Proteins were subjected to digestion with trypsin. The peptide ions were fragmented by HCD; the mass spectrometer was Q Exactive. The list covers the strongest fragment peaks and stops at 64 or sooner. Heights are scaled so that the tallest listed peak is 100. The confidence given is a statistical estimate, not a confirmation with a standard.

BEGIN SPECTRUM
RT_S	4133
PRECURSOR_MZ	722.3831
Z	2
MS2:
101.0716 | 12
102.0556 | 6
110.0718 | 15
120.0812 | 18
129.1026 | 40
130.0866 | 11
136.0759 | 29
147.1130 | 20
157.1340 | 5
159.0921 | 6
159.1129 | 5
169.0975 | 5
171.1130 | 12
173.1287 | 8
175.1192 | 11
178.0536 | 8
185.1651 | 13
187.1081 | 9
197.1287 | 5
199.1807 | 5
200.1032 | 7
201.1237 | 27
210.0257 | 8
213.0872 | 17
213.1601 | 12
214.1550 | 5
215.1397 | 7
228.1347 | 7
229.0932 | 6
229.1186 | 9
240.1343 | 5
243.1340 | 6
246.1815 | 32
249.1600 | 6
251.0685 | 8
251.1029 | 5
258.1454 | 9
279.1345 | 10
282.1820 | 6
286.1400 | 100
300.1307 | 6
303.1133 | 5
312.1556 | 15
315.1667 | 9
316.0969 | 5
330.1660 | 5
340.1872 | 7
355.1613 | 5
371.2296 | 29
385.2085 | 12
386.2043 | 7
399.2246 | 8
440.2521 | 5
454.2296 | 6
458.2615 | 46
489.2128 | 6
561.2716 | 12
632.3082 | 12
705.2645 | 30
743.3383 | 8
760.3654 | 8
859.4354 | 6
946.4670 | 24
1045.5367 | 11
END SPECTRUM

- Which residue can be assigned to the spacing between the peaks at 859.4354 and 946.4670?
  Gap 87.0316: serine (S), residue mass 87.0320.

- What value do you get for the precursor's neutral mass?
  The m/z less the proton mass (1.00728), all multiplied by 2, is 1442.752 Da.

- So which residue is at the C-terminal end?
  K, that is, lysine.

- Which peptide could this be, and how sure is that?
  #1 LGDIVSVQACPDVK 0.99

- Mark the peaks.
  b_3 (286.1400) | y_4 (458.2615) | y_1-H2O (129.1026) | y_2 (246.1815) | a_4 (371.2296) | y_9 (946.4670) | y_1 (147.1130) | internal PDV (312.1556) | y_6 (632.3082) | Q immonium (101.0716) | y_5 (561.2716) | internal GDIV (385.2085) | b_2 (171.1130) | y_10 (1045.5367) | y_1-NH3 (130.0866) | a_3 (258.1454) | internal SVQ (315.1667) | b_4 (399.2246) | y_7 (760.3654) | y_7-NH3 (743.3383) | internal SVQA (386.2043) | y_8 (859.4354) | internal QAC (303.1133) | internal CPD (316.0969) | y_4-H2O (440.2521)

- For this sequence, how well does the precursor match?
  Error +5.4 ppm vs. calculated m/z 722.3792.

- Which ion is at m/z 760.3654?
  m/z 760.3654 = y_7; the last 7 residues (QACPDVK), charge 1+.

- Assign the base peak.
  For m/z 286.1400, the assignment is b_3: the first 3 residues (LGD), charge 1+.